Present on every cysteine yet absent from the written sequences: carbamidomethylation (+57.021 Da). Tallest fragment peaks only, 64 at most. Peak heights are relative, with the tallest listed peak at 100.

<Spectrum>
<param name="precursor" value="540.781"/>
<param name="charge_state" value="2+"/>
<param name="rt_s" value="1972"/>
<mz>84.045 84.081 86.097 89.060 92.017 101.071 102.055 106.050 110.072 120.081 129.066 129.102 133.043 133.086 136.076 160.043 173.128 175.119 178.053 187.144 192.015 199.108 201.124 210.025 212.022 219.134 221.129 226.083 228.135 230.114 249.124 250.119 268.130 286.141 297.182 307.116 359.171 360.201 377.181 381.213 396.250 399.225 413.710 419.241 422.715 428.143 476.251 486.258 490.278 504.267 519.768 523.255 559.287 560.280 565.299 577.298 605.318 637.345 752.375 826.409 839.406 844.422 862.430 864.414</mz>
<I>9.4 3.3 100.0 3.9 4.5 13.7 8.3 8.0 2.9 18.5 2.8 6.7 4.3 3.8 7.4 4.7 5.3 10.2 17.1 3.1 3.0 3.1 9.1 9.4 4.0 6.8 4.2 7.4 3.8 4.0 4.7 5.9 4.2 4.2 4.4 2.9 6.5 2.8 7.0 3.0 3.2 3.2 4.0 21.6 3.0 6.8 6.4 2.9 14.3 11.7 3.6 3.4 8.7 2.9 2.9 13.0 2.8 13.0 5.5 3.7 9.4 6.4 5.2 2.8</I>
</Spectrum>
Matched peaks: {"84.045": "Q-17 immonium", "86.097": "L/I immonium", "101.071": "Q immonium", "106.050": "y1", "120.081": "F immonium", "199.108": "internal TP", "201.124": "y2-18", "219.134": "y2", "221.129": "a2", "228.135": "internal QV", "230.114": "internal TQ", "249.124": "b2", "268.130": "internal PTS-18", "286.141": "internal PTS", "359.171": "b3-18", "377.181": "b3", "399.225": "internal VTPT", "476.251": "b4", "486.258": "y5-18", "504.267": "y5", "559.287": "b5-18", "577.298": "b5", "605.318": "y6", "844.422": "b8-18", "862.430": "b8"}
Sequence: FTQVTPTSLS (99%)
Mods: none | Formula: C48H77N11O17 | Intensity explained: 54% | Bonds covered: 6 of 9 | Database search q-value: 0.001 | Protein: Fibronectin (FN1, P02751) | Location: 1821-1830 | Residues the ladder does not order: F1-T2, P6-S8

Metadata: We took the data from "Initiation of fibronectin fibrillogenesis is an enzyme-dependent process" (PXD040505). The sample is from Homo sapiens. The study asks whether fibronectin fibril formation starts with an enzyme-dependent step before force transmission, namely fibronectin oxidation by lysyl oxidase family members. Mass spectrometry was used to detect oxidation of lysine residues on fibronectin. Peptides were produced with trypsin as the protease. Fragmented by HCD.